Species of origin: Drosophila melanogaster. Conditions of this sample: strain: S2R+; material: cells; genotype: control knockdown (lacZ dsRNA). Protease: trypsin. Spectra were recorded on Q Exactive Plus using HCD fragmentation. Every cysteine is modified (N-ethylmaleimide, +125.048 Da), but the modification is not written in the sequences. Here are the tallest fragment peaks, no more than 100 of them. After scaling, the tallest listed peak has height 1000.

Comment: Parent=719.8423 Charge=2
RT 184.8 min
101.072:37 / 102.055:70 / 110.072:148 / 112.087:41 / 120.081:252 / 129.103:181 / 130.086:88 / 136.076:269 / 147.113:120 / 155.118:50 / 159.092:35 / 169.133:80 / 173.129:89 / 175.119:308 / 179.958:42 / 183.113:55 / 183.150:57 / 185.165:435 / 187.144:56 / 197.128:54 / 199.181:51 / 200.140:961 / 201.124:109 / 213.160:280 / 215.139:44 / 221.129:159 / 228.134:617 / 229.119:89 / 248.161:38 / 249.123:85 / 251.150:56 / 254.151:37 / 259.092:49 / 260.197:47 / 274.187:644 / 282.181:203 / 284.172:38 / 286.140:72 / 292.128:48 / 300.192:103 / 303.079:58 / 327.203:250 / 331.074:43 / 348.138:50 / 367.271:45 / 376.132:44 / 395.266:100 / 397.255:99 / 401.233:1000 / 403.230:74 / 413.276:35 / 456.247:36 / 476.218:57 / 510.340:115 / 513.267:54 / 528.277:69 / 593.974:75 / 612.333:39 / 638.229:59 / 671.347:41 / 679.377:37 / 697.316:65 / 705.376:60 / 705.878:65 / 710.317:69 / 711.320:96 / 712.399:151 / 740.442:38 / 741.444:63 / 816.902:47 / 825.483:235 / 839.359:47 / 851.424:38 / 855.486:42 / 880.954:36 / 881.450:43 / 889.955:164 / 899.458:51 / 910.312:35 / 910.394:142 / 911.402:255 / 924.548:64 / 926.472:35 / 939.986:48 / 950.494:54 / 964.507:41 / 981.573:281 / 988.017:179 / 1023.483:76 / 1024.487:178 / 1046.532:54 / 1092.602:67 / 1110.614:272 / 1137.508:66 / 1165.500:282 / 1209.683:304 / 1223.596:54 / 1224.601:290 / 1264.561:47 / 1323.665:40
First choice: CFFDIREEVR
Match confidence: high, 99%
Lower-ranked matches: none
Molecular formula: C64H95N17O19S
Matched intensity: 25%
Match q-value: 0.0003
Species: Drosophila melanogaster
Order not fixed by the main ion series: C1-F2, F3-D4, I5-E7
Annotation: 175.12 y1+, 274.19 y2+, 403.23 y3+, 401.23 y6++, 376.13 b2+, 638.23 b4+, 1165.50 b8+, 1264.56 b9+, 671.35 y5-NH3+, 899.46 y7-NH3+, 1046.53 y8-NH3+, 348.14 a2+, 1137.51 a8+, 528.28 int(IREE), 102.06 immonium E, 112.09 immonium R-NH3, 120.08 immonium F
Apparently also in the isolation window: NIVEGVLSDIHIK (2+), giving 147.11 y1+, 228.13 b2+, 260.20 y2+, 327.20 b3+, 397.26 y3+, 456.25 b4+, 510.34 y4+, 513.27 b5+, 612.33 b6+, 712.40 y6+, 825.48 y7+, 924.55 y8+, 981.57 y9+, 1110.61 y10+, 1209.68 y11+